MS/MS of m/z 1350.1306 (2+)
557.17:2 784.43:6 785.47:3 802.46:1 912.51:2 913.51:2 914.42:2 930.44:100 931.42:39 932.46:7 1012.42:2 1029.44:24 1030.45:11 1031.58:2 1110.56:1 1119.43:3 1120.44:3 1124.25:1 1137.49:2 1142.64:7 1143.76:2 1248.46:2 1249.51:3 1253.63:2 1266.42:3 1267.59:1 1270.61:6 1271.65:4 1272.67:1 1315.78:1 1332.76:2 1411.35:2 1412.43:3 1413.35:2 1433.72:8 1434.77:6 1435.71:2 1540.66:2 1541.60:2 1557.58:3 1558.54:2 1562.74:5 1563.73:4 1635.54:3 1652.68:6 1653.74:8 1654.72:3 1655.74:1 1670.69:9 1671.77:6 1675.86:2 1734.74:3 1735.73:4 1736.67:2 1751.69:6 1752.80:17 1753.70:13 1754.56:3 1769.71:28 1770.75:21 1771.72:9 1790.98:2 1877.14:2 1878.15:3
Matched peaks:
* 930.44 = y8
* 1029.44 = y9 +V
* 1142.64 = y10 +I
* 1270.61 = y11 +Q
* 1433.72 = y12 +Y
* 1562.74 = y13 +E
* 1675.86 = y14 +L
* 1266.42 = b11
* 1557.58 = b13 +YQ
* 1670.69 = b14 +I
* 1769.71 = b15 +V
* 912.51 = y8-H2O
* 1253.63 = y11-NH3
* 1119.43 = b10-H2O
* 1248.46 = b11-H2O
* 1249.51 = b11-NH3
* 1412.43 = b12-NH3
* 1652.68 = b14-H2O
* 1653.74 = b14-NH3
* 1751.69 = b15-H2O
* 1752.80 = b15-NH3
* 931.42 = y8+i
* 1030.45 = y9+i
* 1143.76 = y10+i
* 1267.59 = b11+i
* 1271.65 = y11+i
* 1413.35 = b12-NH3+i
* 1434.77 = y12+i
* 1558.54 = b13+i
* 1563.73 = y13+i
* 1654.72 = b14-NH3+i
* 1671.77 = b14+i
* 1753.70 = b15-NH3+i
* 1770.75 = b15+i
Ranking:
  ENTEGEYSNLEYQIVPGC[+57.0215]IENLK, 90%
PTMs: carbamidomethylation on C18
Calculated mass: 2698.2432 Da
Precursor mass error: +1.3 ppm
Bond coverage: 7 of 22
Precursor neutral mass: 2698.247 Da
Order not fixed by the main ion series: E1-N9, P16-K23

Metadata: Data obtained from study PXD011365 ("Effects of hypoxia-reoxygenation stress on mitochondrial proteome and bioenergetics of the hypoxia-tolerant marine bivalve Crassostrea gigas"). Organism(s): Magallana gigas. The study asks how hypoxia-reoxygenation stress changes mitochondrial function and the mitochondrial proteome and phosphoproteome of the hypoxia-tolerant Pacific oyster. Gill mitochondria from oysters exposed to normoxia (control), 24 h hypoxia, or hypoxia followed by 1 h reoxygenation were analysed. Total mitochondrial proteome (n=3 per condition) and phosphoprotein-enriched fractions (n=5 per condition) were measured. The sample: material: gill mitochondria; extract: phosphoprotein-enriched mitochondrial proteins. enzyme=trypsin. Fragment masses are of low resolution, good to about 0.5 m/z.